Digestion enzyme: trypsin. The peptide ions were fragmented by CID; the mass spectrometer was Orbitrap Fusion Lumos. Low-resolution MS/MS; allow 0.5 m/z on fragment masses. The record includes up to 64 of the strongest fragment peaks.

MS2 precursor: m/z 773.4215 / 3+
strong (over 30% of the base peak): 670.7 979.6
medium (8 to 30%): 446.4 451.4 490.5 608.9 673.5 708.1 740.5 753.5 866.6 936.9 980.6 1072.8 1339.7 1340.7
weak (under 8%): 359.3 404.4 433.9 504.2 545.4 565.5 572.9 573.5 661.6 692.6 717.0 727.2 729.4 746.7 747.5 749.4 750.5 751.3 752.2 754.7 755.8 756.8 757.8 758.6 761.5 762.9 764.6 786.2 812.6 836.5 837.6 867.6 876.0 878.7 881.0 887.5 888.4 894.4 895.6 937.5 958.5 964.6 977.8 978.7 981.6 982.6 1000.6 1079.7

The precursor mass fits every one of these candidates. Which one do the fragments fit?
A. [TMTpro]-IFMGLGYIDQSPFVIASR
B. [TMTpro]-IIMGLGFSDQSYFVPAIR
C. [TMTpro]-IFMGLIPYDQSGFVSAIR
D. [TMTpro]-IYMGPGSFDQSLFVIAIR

Selected: C, [TMTpro]-IFMGLIPYDQSGFVSAIR. The b and y ion matches total 8 for A, 2 for B, 15 for C and 3 for D.

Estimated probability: 99%
Fragment matches: 670.7 y12²⁺ | 979.6 b6 | 866.6 b5 | 1339.7 y12 | 490.5 b6²⁺ | 753.5 b4 | 1340.7 y12+i | 1072.8 b17²⁺ | 446.4 y4 | 936.9 b14²⁺ | 867.6 b5+i | 887.5 b13²⁺ | 749.4 y7 | 545.4 y5 | 836.5 y8 | 1079.7 y10 | 565.5 b2 | 692.6 y6 | 837.6 y8+i | 359.3 y3 | 964.6 y9